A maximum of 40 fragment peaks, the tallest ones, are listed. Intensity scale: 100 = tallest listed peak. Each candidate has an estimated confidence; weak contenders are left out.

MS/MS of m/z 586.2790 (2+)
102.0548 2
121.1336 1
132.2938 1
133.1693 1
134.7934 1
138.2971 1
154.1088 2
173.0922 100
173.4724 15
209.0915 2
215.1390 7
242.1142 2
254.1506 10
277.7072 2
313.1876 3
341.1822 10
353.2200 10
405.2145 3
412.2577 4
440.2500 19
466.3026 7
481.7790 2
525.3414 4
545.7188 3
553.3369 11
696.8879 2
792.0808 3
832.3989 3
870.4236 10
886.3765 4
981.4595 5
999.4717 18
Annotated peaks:
| m/z | ion |
|---|---|
| 102.0548 | immonium E |
| 173.0922 | y2 |
| 242.1142 | b3 |
| 254.1506 | PGV internal |
| 313.1876 | a4 |
| 341.1822 | b4 |
| 353.2200 | PGVV internal |
| 412.2577 | a5 |
| 440.2500 | b5 |
| 466.3026 | PGVVI internal |
| 525.3414 | a6 |
| 553.3369 | b6 |
| 870.4236 | b9 |
| 981.4595 | b10-H2O |
| 999.4717 | b10 |
Best candidate: SPGVVISDDEPG - confident
Formula: C49H78N12O21
Calculated mass: 1170.5404 Da
Error: +2.6 ppm
Matched intensity: 80%
Bond coverage: 6 of 11
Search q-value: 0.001
Source protein: Hypoxanthine-guanine phosphoribosyltransferase (HPRT1, P00492)
Location: 5-16
Organism: Homo sapiens
Measured neutral mass: 1170.543 Da

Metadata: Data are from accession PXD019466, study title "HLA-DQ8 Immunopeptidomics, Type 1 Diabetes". Species: Homo sapiens. Sample details: material: B lymphoblastoid cells (EBV-transformed), HLA-DQ8 immunopurified peptides; extract: anti-HLA-DQ immunoaffinity, acid elution. Measurement was carried out with no protease digestion. Measurements were performed with Orbitrap Fusion as the instrument.